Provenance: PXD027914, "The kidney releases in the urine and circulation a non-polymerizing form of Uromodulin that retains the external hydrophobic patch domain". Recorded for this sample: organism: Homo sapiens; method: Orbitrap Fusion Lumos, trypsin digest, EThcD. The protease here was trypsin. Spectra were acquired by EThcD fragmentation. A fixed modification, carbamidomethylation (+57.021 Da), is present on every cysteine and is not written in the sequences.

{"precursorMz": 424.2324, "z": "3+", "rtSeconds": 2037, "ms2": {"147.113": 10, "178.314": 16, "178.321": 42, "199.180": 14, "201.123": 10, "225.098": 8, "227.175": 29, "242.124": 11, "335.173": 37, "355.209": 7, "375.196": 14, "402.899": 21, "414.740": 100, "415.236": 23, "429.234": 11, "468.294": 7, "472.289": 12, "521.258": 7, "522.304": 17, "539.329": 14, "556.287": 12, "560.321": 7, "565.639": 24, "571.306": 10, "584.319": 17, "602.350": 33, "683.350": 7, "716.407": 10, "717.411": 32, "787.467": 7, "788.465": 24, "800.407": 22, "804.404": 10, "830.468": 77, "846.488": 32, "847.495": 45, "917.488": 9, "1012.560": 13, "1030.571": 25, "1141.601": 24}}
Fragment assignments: 147.113 [y1+], 602.350 [y6+], 375.196 [y7++], 472.289 [z4+], 804.404 [z8+], 917.488 [z9+], 1030.571 [z10+], 584.319 [z11++], 225.098 [b2+], 522.304 [b5+], 335.173 [b6++], 242.124 [c2+], 355.209 [c3+], 468.294 [c4+], 539.329 [c5+], 800.407 [c8+], 1012.560 [c10+], 1141.601 [c11+], 571.306 [c11++], 402.899 [p-CH4SO+++]
Candidates: {"SHLLAM(+15.99)GGLVEK": "99%"}
Molecular formula: C55H95N15O17S
Error: +0.2 ppm
Intensity explained: 38%
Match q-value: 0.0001
Precursor neutral mass: 1269.675 Da